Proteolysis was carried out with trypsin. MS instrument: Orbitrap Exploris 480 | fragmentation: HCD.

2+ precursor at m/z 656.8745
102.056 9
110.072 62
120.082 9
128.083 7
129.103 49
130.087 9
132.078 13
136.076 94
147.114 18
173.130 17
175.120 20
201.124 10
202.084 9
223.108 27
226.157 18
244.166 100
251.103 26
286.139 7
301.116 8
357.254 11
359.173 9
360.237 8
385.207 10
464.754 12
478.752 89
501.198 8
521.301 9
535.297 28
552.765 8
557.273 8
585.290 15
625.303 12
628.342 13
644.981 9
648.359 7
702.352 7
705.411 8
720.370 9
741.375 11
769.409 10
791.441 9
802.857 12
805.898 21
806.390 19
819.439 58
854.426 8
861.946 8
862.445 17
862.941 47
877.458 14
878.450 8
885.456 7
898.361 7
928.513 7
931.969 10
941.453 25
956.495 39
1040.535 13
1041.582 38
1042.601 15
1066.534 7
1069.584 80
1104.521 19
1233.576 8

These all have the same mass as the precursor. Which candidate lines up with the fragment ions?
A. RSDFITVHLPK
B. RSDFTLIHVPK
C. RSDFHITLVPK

Option A, RSDFITVHLPK.

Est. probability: 99%
Fragment assignments:
110.07 H immonium
120.08 F immonium
129.10 y1-H2O
130.09 y1-NH3
147.11 y1
173.13 TV-CO internal
201.12 TV internal
226.16 y2-H2O
244.17 y2
357.25 y3
359.17 b3
478.75 b8++
535.30 b9++
648.36 prec-NH3++
702.35 b6-H2O
720.37 b6
791.44 a7
819.44 b7
956.50 b8
1041.58 a9
1069.58 b9